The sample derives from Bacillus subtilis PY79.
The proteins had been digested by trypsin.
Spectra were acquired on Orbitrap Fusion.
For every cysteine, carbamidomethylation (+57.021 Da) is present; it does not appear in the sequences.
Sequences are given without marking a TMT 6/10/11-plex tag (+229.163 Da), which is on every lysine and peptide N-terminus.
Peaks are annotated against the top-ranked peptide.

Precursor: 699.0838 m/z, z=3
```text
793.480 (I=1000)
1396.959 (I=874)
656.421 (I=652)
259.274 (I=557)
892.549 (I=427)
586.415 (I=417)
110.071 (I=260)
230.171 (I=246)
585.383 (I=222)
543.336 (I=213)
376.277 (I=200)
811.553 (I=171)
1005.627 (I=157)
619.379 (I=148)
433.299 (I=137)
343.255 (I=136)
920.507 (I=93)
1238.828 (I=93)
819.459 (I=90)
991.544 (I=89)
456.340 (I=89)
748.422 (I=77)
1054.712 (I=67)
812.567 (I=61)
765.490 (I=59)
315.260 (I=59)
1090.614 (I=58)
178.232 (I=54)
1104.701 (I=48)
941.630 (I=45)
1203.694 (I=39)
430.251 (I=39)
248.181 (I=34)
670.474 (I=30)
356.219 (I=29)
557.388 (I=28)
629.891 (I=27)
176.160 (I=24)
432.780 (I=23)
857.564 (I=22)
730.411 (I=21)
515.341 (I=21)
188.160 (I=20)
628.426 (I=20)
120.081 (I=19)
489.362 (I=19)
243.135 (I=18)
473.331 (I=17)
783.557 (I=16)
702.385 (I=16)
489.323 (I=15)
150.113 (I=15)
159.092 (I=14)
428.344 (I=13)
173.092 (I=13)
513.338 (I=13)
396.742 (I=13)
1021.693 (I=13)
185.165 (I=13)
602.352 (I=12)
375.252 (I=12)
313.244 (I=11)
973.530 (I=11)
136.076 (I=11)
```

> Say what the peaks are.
{"y1": 376.277, "y2": 433.299, "y3": 619.379, "y4": 748.422, "y5": 819.459, "y6": 920.507, "y7": 991.544, "y8": 1090.614, "y9": 1203.694, "y9++": 602.352, "b2": 430.251, "b3": 543.336, "b4": 656.421, "b5": 793.480, "b6": 892.549, "b7": 1005.627, "b8": 1104.701, "y4-H2O": 730.411, "y7-H2O": 973.530, "b10-H2O++": 629.891, "a3": 515.341, "a4": 628.426, "int AT": 173.092, "imm H": 110.071, "imm W": 159.092, "cleaved tag": 230.171}

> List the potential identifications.
EAIIHVIVATAEWGK (99%)
Probable second peptide in the scan: LLEIIPIK (2+, m/z 698.98): b2 456.340, y2 489.362, b3 585.383, y3 586.415, b5 811.553, y6 941.630, b7 1021.693, y7 1054.712